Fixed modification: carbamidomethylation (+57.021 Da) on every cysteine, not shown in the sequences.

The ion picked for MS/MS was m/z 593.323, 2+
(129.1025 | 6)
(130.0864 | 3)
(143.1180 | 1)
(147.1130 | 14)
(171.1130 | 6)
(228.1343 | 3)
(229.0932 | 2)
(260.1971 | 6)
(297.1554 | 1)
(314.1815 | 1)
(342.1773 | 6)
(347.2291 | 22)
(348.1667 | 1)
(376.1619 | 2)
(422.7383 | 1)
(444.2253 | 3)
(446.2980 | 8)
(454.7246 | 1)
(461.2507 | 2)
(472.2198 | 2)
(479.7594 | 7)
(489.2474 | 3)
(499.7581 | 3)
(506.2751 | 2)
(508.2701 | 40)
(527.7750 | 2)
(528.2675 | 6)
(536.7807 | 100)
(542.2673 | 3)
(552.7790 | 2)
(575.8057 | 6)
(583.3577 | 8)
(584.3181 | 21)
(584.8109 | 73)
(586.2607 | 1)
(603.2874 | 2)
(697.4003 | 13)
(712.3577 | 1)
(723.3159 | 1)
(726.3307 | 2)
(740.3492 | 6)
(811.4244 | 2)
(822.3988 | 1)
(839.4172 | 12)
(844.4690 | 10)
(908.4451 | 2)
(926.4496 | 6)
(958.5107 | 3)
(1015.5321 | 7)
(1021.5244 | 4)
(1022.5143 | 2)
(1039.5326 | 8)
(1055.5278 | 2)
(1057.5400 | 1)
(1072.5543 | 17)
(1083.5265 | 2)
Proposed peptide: IGGNFNHVSLK
Estimated confidence: confident
Chemical formula: C53H84N16O15 | Explained intensity: 95% | Observed mass: 1184.631 Da | Order taken from the database: none
Annotated peaks: y1-H2O at 129.1025, y1-NH3 at 130.0864, a2 at 143.1180, y1 at 147.1130, b2 at 171.1130, b3 at 228.1343, int GGN at 229.0932, y2 at 260.1971, a4 at 314.1815, b4 at 342.1773, y3 at 347.2291, int NFN at 376.1619, y7^2 at 422.7383, y4 at 446.2980, b9-H2O^2 at 454.7246, a5 at 461.2507, b5-NH3 at 472.2198, y8^2 at 479.7594, b5 at 489.2474, y9-NH3^2 at 499.7581, y9^2 at 508.2701, y10-H2O^2 at 527.7750, y10-NH3^2 at 528.2675, y10^2 at 536.7807, y5 at 583.3577, parent-H2O^2 at 584.3181, parent-NH3^2 at 584.8109, b6-NH3 at 586.2607, b6 at 603.2874, y6 at 697.4003, a7 at 712.3577, b7-NH3 at 723.3159, b7 at 740.3492, a8 at 811.4244, b8 at 839.4172, y7 at 844.4690, b9-H2O at 908.4451, b9 at 926.4496, y8 at 958.5107, y9 at 1015.5321, b10-H2O at 1021.5244, b10-NH3 at 1022.5143, b10 at 1039.5326, y10-NH3 at 1055.5278, y10 at 1072.5543

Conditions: Experimental condition: run type: standard. Fragmentation by HCD. Material: synthetic peptides.